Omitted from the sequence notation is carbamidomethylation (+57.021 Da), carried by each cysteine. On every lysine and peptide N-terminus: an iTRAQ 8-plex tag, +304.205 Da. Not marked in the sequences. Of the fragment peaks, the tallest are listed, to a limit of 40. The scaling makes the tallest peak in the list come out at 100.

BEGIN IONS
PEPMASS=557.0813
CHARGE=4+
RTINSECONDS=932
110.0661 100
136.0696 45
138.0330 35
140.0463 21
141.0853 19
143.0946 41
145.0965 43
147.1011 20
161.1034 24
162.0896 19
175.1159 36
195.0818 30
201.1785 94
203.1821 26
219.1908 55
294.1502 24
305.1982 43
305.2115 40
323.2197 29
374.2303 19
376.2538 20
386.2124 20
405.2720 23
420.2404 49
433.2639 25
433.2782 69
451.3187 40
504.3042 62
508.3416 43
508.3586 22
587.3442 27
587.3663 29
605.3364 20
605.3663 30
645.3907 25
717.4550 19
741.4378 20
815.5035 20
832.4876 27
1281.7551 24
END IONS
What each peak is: 451.3187: y1+ +K | 508.3416: y2+ +G | 645.3907: y3+ +H | 815.5035: y5+ +VA | 433.2782: b1+ +Q | 504.3042: b2+ +A | 605.3663: b3+ +T | 832.4876: b5+ +IN | 587.3442: b3-H2O+ | 405.2720: a1+ | 305.2115: tag ion
Sequence: QATINIGTIGHVAHGK
Conf.: 99%
Elemental formula: C84[13C]14H165N29[15N]2O27
Theoretical neutral mass: 2224.2902 Da
Error: +2.7 ppm
Intensity explained: 30%

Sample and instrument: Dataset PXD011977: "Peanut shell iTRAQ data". The sample was sourced from Arachis hypogaea. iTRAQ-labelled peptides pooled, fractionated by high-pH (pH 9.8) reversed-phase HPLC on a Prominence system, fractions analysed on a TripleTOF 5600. Conditions of this sample: run type: fraction series; material: shell; extract: high-pH reversed-phase peptide fraction; itraq channels: mixed treatment conditions. For digestion, trypsin was used. Tandem mass spectra were obtained on TripleTOF 5600.